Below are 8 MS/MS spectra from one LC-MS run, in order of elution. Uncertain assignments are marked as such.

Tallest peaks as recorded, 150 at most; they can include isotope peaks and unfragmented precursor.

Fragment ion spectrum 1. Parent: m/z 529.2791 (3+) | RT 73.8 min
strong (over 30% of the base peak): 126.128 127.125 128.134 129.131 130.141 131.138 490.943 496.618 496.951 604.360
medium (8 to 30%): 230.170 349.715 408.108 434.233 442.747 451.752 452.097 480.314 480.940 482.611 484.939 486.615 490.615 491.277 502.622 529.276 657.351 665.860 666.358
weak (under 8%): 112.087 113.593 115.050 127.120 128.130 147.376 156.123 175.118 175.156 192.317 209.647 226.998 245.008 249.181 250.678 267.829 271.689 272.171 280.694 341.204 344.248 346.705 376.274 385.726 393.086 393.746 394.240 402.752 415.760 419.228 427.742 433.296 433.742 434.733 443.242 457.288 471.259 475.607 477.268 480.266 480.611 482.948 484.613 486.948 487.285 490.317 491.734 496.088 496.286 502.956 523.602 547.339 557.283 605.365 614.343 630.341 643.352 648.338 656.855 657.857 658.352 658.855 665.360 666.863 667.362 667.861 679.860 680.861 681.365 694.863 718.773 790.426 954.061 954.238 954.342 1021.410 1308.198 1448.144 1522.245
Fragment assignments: 112.09 -> R-NH3 immonium | 126.13 -> tag reporter | 127.12 -> tag reporter | 127.13 -> tag reporter | 128.13 -> tag reporter | 128.13 -> tag reporter | 129.13 -> tag reporter | 130.14 -> tag reporter | 131.14 -> tag reporter | 230.17 -> cleaved tag | 271.69 -> b2 2+ | 349.72 -> b4-H3PO4 2+ | 376.27 -> y1 | 433.30 -> y2 | 442.75 -> b6-H3PO4 2+ | 471.26 -> b7-H3PO4 2+ | 490.32 -> y3 | 491.73 -> b6 2+ | 496.62 -> precursor-H3PO4 3+ | 496.95 -> precursor-H3PO4 3+ 13C | 523.60 -> precursor-NH3 3+ | 529.28 -> precursor 3+ | 547.34 -> y4 | 604.36 -> y5 | 605.37 -> y5 13C | 790.43 -> y7
Candidate: [+229.1629]-RRSS[+79.9663]ADGGGGK[+229.1629] (80%); or [+229.1629]-RRS[+79.9663]SADGGGGK[+229.1629] (20%)
Same sequence; the site is what is uncertain.

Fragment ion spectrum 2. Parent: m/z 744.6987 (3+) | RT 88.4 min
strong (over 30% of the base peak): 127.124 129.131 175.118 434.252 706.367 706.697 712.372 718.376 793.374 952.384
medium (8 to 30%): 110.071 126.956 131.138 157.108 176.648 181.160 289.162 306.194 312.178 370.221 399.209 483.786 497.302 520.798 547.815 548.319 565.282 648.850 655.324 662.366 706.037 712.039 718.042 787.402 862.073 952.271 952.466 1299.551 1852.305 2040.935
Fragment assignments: 110.07 -> H immonium | 127.12 -> tag reporter | 129.13 -> tag reporter | 131.14 -> tag reporter | 157.11 -> y1-H2O | 175.12 -> y1 | 306.19 -> b3 2+ | 312.18 -> y2 | 370.22 -> b4 2+ | 399.21 -> y3 | 434.25 -> b5 2+ | 483.79 -> b6 2+ | 497.30 -> b2-NH3 | 547.82 -> b7 2+ | 548.32 -> b7 2+ 13C | 655.32 -> y5 | 662.37 -> b9 2+ | 712.04 -> precursor-H3PO4 3+ | 2040.94 -> b15-NH3
Candidate: [+229.1629]-RQPQQVQTQSS[+79.9663]QQSHR (75%); or [+229.1629]-RQPQQVQTQS[+79.9663]SQQSHR (20%)
Same sequence; the site is what is uncertain.

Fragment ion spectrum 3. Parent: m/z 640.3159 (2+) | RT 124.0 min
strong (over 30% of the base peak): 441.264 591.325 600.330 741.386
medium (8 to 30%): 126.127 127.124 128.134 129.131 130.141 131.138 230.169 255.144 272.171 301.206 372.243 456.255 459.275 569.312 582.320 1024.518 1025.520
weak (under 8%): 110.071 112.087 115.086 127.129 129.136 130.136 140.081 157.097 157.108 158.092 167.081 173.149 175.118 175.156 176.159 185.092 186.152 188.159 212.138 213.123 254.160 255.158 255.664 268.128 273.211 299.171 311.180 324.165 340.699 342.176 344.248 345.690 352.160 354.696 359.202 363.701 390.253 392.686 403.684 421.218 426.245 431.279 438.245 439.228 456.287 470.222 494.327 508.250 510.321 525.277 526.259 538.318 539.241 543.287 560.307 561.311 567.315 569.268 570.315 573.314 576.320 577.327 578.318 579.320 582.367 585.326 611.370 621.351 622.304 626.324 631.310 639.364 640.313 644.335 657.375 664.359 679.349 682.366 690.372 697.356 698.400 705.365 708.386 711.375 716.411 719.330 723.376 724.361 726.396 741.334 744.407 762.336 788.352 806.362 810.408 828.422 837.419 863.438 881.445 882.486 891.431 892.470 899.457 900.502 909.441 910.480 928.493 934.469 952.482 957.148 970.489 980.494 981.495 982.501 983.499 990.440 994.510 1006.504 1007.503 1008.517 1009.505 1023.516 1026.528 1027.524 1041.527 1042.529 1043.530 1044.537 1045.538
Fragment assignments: 112.09 -> R-NH3 immonium | 126.13 -> tag reporter | 127.12 -> tag reporter | 127.13 -> tag reporter | 128.13 -> tag reporter | 129.13 -> tag reporter | 129.14 -> tag reporter | 130.14 -> tag reporter | 130.14 -> tag reporter | 131.14 -> tag reporter | 157.10 -> int(SP-CO) | 157.11 -> y1-H2O | 158.09 -> y1-NH3 | 167.08 -> int(SP-H2O) | 175.12 -> y1 | 185.09 -> int(SP) | 230.17 -> cleaved tag | 254.16 -> y2-H2O | 255.14 -> y2-NH3 | 272.17 -> y2 | 273.21 -> a1 | 301.21 -> b1 | 342.18 -> y3-NH3 | 344.25 -> a2 | 359.20 -> y3 | 372.24 -> b2 | 438.25 -> y4-H2O | 439.23 -> y4-NH3 | 441.26 -> b3-H3PO4 | 456.26 -> y4 | 470.22 -> int(PTSPS) | 525.28 -> y5-H2O | 526.26 -> y5-NH3 | 538.32 -> b4-H3PO4 | 539.24 -> b3 | 543.29 -> y5 | 591.33 -> precursor-H3PO4 2+ | 626.32 -> y6-H2O | 631.31 -> precursor-H2O 2+ | 640.31 -> precursor 2+ | 644.34 -> y6 | 719.33 -> b5-H2O | 723.38 -> y7-H2O | 724.36 -> y7-NH3 | 726.40 -> b6-H3PO4 | 741.39 -> y7 | 806.36 -> b6-H2O | 810.41 -> y8-H3PO4 | 881.45 -> y9-H3PO4 | 910.48 -> b8-H3PO4 | 990.44 -> b8-H2O
Candidate: [+229.1629]-AAS[+79.9663]PTSPSPR (99%)
Precursor error: +0.0 ppm | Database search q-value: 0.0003

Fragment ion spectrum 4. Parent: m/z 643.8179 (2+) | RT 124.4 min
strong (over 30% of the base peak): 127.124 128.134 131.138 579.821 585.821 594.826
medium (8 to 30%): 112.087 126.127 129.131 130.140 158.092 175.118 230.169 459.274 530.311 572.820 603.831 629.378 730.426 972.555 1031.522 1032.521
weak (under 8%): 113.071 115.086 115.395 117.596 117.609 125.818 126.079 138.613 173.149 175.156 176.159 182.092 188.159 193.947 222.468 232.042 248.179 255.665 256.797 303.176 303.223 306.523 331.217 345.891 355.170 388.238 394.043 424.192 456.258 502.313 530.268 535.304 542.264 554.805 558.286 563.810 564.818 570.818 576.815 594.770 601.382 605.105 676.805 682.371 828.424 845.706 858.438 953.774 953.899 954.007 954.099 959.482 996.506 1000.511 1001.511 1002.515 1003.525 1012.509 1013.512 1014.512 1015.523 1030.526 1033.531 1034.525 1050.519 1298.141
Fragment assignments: 112.09 -> R-NH3 immonium | 126.13 -> tag reporter | 127.12 -> tag reporter | 128.13 -> tag reporter | 129.13 -> tag reporter | 130.14 -> tag reporter | 131.14 -> tag reporter | 158.09 -> y1-NH3 | 175.12 -> y1 | 230.17 -> cleaved tag | 303.18 -> y3 | 303.22 -> a1 | 331.22 -> b1 | 388.24 -> b2 | 459.27 -> b3 | 502.31 -> a4 | 530.31 -> b4 | 594.83 -> precursor-H3PO4 2+ | 601.38 -> a5 | 629.38 -> b5 | 730.43 -> b6 | 858.44 -> y10-H3PO4
Candidate: [+229.1629]-TGAAVTSS[+79.9663]AGR (65%); or [+229.1629]-TGAAVTS[+79.9663]SAGR (30%)
Same sequence; the site is what is uncertain.

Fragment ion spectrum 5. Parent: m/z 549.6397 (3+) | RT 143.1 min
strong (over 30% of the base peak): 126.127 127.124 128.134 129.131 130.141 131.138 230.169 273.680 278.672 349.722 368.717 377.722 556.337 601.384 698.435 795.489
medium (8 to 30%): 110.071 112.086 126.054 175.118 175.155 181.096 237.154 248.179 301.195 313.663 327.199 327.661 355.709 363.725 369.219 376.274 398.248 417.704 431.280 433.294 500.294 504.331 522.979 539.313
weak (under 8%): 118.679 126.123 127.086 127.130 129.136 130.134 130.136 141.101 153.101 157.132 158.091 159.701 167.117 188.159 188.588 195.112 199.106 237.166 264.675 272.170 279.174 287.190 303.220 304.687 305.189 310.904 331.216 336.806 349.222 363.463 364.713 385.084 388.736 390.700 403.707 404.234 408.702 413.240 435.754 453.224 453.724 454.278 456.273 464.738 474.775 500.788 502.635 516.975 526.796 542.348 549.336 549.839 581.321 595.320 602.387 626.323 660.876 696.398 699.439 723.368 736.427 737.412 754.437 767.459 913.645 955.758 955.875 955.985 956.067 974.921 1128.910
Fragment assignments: 112.09 -> R-NH3 immonium | 126.12 -> tag reporter | 126.13 -> tag reporter | 127.12 -> tag reporter | 127.13 -> tag reporter | 128.13 -> tag reporter | 129.13 -> tag reporter | 129.14 -> tag reporter | 130.13 -> tag reporter | 130.14 -> tag reporter | 130.14 -> tag reporter | 131.14 -> tag reporter | 167.12 -> int(PP-CO) | 181.10 -> int(PT-H2O) | 195.11 -> int(PP) | 199.11 -> int(PT) | 230.17 -> cleaved tag | 237.15 -> b2 2+ | 278.67 -> b3-H3PO4 2+ | 279.17 -> b3-H3PO4 2+ 13C | 301.20 -> y4 2+ | 327.20 -> b4-H3PO4 2+ | 327.66 -> b3 2+ | 349.72 -> y5 2+ | 376.27 -> y1 | 377.72 -> b5-H3PO4 2+ | 398.25 -> y6 2+ | 417.70 -> b5-H2O 2+ | 433.29 -> y2 | 456.27 -> b2-NH3 | 474.78 -> b7-H3PO4 2+ | 504.33 -> y3 | 516.98 -> precursor-H3PO4 3+ | 556.34 -> b3-H3PO4 | 601.38 -> y4 | 602.39 -> y4 13C | 626.32 -> a3 | 698.44 -> y5 | 699.44 -> y5 13C | 754.44 -> b5-H3PO4 | 795.49 -> y6
Candidate: [+229.1629]-SRT[+79.9663]PTPPPAGK[+229.1629] (99%)
Precursor error: +0.9 ppm | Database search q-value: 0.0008

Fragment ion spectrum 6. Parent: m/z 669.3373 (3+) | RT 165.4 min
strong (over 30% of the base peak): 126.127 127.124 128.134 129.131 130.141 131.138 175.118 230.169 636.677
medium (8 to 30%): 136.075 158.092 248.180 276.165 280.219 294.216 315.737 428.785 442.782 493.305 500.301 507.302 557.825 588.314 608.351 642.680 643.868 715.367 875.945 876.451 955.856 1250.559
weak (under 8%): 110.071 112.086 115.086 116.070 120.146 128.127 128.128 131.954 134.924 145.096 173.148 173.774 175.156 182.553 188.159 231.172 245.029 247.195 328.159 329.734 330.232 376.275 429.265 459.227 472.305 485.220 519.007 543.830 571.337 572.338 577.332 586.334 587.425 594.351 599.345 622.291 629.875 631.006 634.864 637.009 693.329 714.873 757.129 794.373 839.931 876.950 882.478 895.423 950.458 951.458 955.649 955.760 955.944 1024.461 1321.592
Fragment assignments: 112.09 -> R-NH3 immonium | 126.13 -> tag reporter | 127.12 -> tag reporter | 128.13 -> tag reporter | 128.13 -> tag reporter | 128.13 -> tag reporter | 129.13 -> tag reporter | 130.14 -> tag reporter | 131.14 -> tag reporter | 136.08 -> Y immonium | 158.09 -> y1-NH3 | 175.12 -> y1 | 230.17 -> cleaved tag | 231.17 -> cleaved tag 13C | 276.17 -> y2 | 294.22 -> b1 2+ | 329.73 -> b2 2+ | 442.78 -> b4 2+ | 459.23 -> y5-H3PO4 | 507.30 -> b5 2+ | 557.83 -> b6 2+ | 587.43 -> b1 | 599.35 -> b7-H2O 2+ | 608.35 -> b7 2+ | 622.29 -> y6-H3PO4 | 634.86 -> b8-H2O 2+ | 636.68 -> precursor-H3PO4 3+ | 637.01 -> precursor-H3PO4 3+ 13C | 643.87 -> b8 2+ | 693.33 -> y7-H3PO4 | 794.37 -> y8-H3PO4 | 895.42 -> y9-H3PO4 | 1024.46 -> y10-H3PO4 | 1250.56 -> y12-H3PO4 | 1321.59 -> y13-H3PO4
Candidate: [+229.1629]-K[+229.1629]APEETTAYGGS[+79.9663]TR (95%)
Precursor error: -1.1 ppm

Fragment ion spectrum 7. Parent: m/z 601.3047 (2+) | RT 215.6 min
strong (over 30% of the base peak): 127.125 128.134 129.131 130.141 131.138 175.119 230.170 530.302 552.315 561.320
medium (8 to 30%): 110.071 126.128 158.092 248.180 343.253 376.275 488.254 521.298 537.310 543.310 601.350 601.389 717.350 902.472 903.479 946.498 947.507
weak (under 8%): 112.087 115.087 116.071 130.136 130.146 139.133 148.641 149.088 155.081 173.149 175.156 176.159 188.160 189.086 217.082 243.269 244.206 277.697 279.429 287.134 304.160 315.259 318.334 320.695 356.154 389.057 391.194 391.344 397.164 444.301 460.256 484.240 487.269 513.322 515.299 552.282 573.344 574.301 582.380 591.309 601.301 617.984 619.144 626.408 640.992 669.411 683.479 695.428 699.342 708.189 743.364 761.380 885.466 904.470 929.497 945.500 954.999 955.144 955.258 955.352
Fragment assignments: 112.09 -> R-NH3 immonium | 126.13 -> tag reporter | 127.13 -> tag reporter | 128.13 -> tag reporter | 129.13 -> tag reporter | 130.14 -> tag reporter | 130.14 -> tag reporter | 130.15 -> tag reporter | 131.14 -> tag reporter | 158.09 -> y1-NH3 | 175.12 -> y1 | 230.17 -> cleaved tag | 287.13 -> y2-NH3 | 304.16 -> y2 | 315.26 -> a1 | 343.25 -> b1 | 391.19 -> y3 | 444.30 -> b2 | 513.32 -> b3-H3PO4 | 552.32 -> precursor-H3PO4 2+ | 591.31 -> y5 | 601.30 -> precursor 2+ | 626.41 -> b4-H3PO4 | 761.38 -> y7-H3PO4
Candidate: [+229.1629]-LTS[+79.9663]LSSER (98%)
Precursor error: -0.5 ppm | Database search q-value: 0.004

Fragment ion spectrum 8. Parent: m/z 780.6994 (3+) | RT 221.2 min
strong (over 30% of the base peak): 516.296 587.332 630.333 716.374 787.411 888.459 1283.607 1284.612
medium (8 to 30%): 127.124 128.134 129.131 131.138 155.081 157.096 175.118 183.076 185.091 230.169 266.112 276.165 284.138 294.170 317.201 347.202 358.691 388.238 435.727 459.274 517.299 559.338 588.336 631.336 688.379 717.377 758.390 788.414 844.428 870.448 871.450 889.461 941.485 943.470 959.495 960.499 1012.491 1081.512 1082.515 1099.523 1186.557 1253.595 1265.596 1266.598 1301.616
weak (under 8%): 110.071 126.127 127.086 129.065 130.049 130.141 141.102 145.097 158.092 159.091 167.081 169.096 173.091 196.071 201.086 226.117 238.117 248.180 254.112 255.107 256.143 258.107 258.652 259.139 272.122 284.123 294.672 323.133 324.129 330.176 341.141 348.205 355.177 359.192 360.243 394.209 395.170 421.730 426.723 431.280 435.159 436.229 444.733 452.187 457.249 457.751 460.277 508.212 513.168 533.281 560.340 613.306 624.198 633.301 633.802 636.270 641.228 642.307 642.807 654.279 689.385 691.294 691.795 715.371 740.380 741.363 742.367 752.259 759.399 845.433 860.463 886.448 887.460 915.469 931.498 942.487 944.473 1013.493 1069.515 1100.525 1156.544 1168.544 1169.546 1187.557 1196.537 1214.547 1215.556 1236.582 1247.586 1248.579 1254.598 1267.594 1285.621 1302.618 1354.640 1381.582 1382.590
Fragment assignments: 126.13 -> tag reporter | 127.12 -> tag reporter | 128.13 -> tag reporter | 129.07 -> int(AG) | 129.13 -> tag reporter | 130.14 -> tag reporter | 131.14 -> tag reporter | 141.10 -> int(AP-CO) | 145.10 -> int(AT-CO) | 155.08 -> int(AT-H2O) | 157.10 -> int(PS-CO) | 158.09 -> y1-NH3 | 159.09 -> W immonium | 167.08 -> int(PS-H2O) | 169.10 -> int(AP) | 173.09 -> int(AT) | 175.12 -> y1 | 183.08 -> int(AE-H2O) | 185.09 -> int(PS) | 201.09 -> int(AE) | 226.12 -> int(QP) | 230.17 -> cleaved tag | 254.11 -> int(AEA-H2O) | 256.14 -> int(PW-CO) | 258.11 -> int(GAE) | 259.14 -> y2-NH3 | 272.12 -> int(AEA) | 276.17 -> y2 | 284.14 -> int(PW) | 317.20 -> b1 | 330.18 -> y3-NH3 | 347.20 -> y3 | 348.21 -> y3 13C | 355.18 -> int(PWA) | 360.24 -> a2 | 388.24 -> b2 | 431.28 -> a3 | 459.27 -> b3 | 460.28 -> b3 13C | 516.30 -> b4 | 517.30 -> b4 13C | 533.28 -> y4 | 559.34 -> a5 | 560.34 -> a5 13C | 587.33 -> b5 | 588.34 -> b5 13C | 613.31 -> y5-NH3 | 624.20 -> int(PSSS[+79.9663]GQ) | 630.33 -> y5 | 631.34 -> y5 13C | 642.31 -> y12-H3PO4 2+ | 642.81 -> y12-H3PO4 2+ 13C | 688.38 -> a6 | 689.39 -> a6 13C | 691.29 -> y12 2+ | 691.80 -> y12 2+ 13C | 716.37 -> b6 | 717.38 -> b6 13C | 740.38 -> y6-H2O | 741.36 -> y6-NH3 | 742.37 -> y6-NH3 13C | 758.39 -> y6 | 759.40 -> y6 13C | 787.41 -> b7 | 788.41 -> b7 13C | 860.46 -> a8 | 870.45 -> b8-H2O | 871.45 -> b8-H2O 13C | 886.45 -> y7 | 888.46 -> b8 | 889.46 -> b8 13C | 931.50 -> a9 | 941.49 -> b9-H2O | 942.49 -> b9-H2O 13C | 943.47 -> y8 | 944.47 -> y8 13C | 959.50 -> b9 | 960.50 -> b9 13C | 1012.49 -> y9-H3PO4 | 1013.49 -> y9-H3PO4 13C | 1099.52 -> y10-H3PO4 | 1100.53 -> y10-H3PO4 13C | 1186.56 -> y11-H3PO4 | 1187.56 -> y11-H3PO4 13C | 1283.61 -> y12-H3PO4 | 1284.61 -> y12-H3PO4 13C | 1285.62 -> y12-H3PO4 13C2 | 1354.64 -> y13-H3PO4 | 1381.58 -> y12 | 1382.59 -> y12 13C
Candidate: [+229.1629]-SAAGAEATAPSSS[+79.9663]GQQPWATR (85%); or [+229.1629]-SAAGAEATAPSS[+79.9663]SGQQPWATR (10%)
Same sequence; the site is what is uncertain.
Precursor error: +0.8 ppm

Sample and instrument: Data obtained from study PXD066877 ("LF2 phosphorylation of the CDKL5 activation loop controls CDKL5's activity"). The biological source of the sample is Chlamydomonas reinhardtii. Recorded for this sample: method: TMT 6-plex, Q Exactive Plus. The protein sample was treated with trypsin for digestion. The experiment used HCD for fragmentation.